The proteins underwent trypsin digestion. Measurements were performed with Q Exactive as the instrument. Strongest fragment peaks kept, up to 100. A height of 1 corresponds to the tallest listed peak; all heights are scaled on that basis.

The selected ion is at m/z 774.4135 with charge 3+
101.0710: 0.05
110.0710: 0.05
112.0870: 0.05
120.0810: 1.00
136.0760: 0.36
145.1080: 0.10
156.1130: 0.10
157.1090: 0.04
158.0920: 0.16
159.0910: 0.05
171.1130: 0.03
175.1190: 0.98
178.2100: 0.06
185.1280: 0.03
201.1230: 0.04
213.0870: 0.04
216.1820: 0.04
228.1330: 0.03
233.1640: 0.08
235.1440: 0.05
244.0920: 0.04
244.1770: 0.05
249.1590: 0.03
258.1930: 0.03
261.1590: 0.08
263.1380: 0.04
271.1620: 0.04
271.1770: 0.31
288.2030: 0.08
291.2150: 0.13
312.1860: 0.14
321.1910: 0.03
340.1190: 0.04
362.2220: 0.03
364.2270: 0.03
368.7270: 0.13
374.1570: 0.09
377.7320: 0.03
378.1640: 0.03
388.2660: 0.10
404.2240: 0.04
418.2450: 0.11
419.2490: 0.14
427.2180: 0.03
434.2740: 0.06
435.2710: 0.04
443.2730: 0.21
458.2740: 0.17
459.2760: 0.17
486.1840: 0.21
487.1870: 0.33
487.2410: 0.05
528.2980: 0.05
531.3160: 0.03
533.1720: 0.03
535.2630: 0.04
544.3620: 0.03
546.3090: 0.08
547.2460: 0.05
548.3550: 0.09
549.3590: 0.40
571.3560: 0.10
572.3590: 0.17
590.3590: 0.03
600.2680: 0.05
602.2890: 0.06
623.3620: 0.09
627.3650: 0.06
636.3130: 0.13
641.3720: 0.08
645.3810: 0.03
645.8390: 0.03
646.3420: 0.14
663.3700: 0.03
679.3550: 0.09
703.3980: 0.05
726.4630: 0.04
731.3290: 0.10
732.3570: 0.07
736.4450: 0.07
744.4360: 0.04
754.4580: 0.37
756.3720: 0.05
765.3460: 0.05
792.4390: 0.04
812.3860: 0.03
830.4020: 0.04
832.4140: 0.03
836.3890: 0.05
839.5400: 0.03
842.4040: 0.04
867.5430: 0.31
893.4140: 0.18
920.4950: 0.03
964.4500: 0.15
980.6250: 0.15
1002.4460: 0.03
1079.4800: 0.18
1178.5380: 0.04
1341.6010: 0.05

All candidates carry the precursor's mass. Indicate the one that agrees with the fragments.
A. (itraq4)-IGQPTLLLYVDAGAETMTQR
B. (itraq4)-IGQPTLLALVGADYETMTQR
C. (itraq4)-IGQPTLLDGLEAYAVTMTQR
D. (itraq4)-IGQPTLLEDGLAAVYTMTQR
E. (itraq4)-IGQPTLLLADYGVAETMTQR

(itraq4)-IGQPTLLLYVDAGAETMTQR, labeled A. Match counts for b and y ions: 17 for A, 10 for B, 9 for C, 9 for D and 13 for E.

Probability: 0.99
Labelled peaks: 175.12: y1+, 404.22: y3+, 535.26: y4+, 636.31: y5+, 765.35: y6+, 836.39: y7+, 893.41: y8+, 964.45: y9+, 1079.48: y10+, 1178.54: y11+, 1341.60: y12+, 258.19: b1+, 443.27: b3+, 641.37: b5+, 754.46: b6+, 867.54: b7+, 980.63: b8+, 157.11: y1-H2O+, 158.09: y1-NH3+, 832.41: y15-NH3++, 623.36: b5-H2O+, 736.45: b6-H2O+, 726.46: a6+, 839.54: a7+, 244.09: int. DAG, 378.16: int. YVD, 101.07: imm Q, 112.09: imm R-NH3, 136.08: imm Y, 145.11: whole tag